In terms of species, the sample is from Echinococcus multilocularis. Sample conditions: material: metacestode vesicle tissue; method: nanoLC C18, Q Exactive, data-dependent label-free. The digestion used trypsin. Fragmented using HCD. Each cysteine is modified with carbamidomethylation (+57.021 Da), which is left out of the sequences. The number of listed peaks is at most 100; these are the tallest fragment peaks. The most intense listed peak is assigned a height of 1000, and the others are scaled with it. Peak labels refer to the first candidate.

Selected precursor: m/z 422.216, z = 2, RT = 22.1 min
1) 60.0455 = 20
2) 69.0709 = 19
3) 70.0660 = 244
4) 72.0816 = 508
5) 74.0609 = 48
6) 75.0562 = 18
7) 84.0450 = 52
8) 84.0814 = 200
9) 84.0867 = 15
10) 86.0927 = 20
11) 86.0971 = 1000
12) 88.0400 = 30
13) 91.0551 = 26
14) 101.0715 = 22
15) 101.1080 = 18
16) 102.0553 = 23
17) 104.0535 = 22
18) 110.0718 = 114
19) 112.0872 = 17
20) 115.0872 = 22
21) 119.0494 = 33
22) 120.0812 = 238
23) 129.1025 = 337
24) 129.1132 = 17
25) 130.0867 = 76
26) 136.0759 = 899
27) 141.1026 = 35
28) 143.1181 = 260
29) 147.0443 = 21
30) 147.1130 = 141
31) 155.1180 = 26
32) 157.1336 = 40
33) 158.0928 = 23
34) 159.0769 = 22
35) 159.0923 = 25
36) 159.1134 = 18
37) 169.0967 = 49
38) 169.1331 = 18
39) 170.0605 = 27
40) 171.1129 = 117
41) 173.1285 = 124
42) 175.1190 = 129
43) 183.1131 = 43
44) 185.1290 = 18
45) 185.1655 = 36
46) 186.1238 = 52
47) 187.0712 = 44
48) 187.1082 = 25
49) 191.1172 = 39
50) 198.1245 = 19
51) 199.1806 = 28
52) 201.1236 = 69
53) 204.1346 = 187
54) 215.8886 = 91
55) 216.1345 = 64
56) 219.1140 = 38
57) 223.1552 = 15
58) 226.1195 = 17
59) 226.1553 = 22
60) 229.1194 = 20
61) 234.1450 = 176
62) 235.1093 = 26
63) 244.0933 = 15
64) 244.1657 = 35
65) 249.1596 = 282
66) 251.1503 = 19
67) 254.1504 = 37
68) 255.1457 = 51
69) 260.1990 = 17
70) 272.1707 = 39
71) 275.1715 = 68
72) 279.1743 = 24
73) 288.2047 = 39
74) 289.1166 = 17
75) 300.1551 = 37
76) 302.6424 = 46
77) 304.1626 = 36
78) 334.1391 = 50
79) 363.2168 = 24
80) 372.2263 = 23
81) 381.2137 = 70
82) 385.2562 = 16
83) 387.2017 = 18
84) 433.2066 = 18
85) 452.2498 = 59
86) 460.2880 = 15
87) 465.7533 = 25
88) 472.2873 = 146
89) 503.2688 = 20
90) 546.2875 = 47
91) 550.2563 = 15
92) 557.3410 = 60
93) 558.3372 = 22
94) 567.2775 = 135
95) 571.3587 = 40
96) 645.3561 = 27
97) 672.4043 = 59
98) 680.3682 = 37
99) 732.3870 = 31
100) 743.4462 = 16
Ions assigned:
147.1130,y1
234.1450,y2
381.2137,y3
452.2498,y4
567.2775,y5
680.3682,y6
129.1025,y1-H2O
130.0867,y1-NH3
216.1345,y2-H2O
550.2563,y5-NH3
249.1596,a2
159.0769,int DA-CO
187.0712,int DA
191.1172,int AF-CO
201.1236,int ID-CO
219.1140,int AF
229.1194,int ID
235.1093,int FS
300.1551,int IDA
334.1391,int DAF
60.0455,S immonium
84.0814,K-NH3 immonium
86.0971,L/I immonium
88.0400,D immonium
101.1080,K immonium
120.0812,F immonium
136.0759,Y immonium
Call: YIDAFSK 99%
Modified residues: none
Calculated monoisotopic mass: 842.4174 Da
Intensity explained: 53%
Bond coverage: 6 of 6
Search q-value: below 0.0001
Protein match: Stomatin protein 2 (EmuJ_000951400, A0A068YHZ2)